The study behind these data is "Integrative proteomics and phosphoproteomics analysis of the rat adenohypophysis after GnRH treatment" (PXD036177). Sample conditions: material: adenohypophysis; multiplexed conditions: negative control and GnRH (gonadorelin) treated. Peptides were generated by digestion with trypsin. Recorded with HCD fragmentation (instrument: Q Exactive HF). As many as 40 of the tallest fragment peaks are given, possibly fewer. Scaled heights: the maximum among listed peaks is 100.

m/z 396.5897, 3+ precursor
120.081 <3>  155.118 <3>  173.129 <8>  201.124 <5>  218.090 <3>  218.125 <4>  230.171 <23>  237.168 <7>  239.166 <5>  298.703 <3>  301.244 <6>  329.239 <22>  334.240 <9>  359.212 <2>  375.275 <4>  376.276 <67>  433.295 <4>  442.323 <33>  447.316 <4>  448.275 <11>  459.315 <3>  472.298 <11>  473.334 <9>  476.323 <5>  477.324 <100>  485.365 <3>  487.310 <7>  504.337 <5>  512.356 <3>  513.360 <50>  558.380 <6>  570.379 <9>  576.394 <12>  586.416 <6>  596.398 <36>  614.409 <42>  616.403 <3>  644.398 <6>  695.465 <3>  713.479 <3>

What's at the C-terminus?
That is lysine (K).

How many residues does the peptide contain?
Residue count: 7.

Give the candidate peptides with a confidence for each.
#1 [TMT6plex]-FAPVAPK[TMT6plex] (probable)

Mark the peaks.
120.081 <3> [F immonium]  155.118 <3> [unknown]  173.129 <8> [unknown]  201.124 <5> [unknown]  218.090 <3> [unknown]  218.125 <4> [unknown]  230.171 <23> [tag ion]  237.168 <7> [y2++]  239.166 <5> [unknown]  298.703 <3> [unknown]  301.244 <6> [unknown]  329.239 <22> [unknown]  334.240 <9> [unknown]  359.212 <2> [unknown]  375.275 <4> [unknown]  376.276 <67> [y1]  433.295 <4> [unknown]  442.323 <33> [unknown]  447.316 <4> [unknown]  448.275 <11> [b2]  459.315 <3> [unknown]  472.298 <11> [unknown]  473.334 <9> [unknown]  476.323 <5> [unknown]  477.324 <100> [unknown]  485.365 <3> [unknown]  487.310 <7> [unknown]  504.337 <5> [unknown]  512.356 <3> [unknown]  513.360 <50> [unknown]  558.380 <6> [unknown]  570.379 <9> [unknown]  576.394 <12> [unknown]  586.416 <6> [unknown]  596.398 <36> [unknown]  614.409 <42> [unknown]  616.403 <3> [a4]  644.398 <6> [b4]  695.465 <3> [unknown]  713.479 <3> [unknown]

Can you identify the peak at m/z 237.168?
Peak at m/z 237.168, assigned y2++: the last 2 residues (PK), charge 2+.